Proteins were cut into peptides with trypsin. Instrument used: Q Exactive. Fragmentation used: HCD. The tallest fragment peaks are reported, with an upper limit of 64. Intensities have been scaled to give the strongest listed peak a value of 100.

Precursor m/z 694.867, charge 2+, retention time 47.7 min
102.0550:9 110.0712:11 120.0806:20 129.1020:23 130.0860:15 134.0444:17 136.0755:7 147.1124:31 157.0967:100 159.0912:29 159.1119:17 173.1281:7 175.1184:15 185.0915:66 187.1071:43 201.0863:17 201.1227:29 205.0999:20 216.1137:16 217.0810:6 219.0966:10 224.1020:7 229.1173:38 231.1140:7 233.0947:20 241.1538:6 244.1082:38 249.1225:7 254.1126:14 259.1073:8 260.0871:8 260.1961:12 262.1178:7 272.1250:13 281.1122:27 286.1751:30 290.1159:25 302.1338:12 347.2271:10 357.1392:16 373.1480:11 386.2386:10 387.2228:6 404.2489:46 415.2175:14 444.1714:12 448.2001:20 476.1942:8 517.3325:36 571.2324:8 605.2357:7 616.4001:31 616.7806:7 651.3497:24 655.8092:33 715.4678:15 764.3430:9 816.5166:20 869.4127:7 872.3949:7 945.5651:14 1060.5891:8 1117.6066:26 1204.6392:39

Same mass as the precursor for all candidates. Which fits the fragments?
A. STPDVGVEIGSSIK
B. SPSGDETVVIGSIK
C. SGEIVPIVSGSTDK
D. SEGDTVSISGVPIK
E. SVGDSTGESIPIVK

Answer: B, SPSGDETVVIGSIK. Ion matches (b and y): 4 for A, 17 for B, 2 for C, 4 for D and 3 for E.

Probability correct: 99%
Peak identities: 102.06 (immonium E) | 129.10 (y1-H2O) | 130.09 (y1-NH3) | 147.11 (y1) | 157.10 (a2) | 173.13 (internal-TV-CO) | 185.09 (b2) | 201.12 (internal-TV) | 254.11 (b3-H2O) | 260.09 (internal-SGD) | 260.20 (y2) | 272.13 (b3) | 347.23 (y3) | 357.14 (internal-PSGD) | 386.24 (y4-H2O) | 387.22 (y4-NH3) | 404.25 (y4) | 444.17 (b5) | 517.33 (y5) | 616.40 (y6) | 651.35 (y13^2) | 715.47 (y7) | 816.52 (y8) | 872.39 (b9) | 945.57 (y9) | 1060.59 (y10) | 1117.61 (y11) | 1204.64 (y12)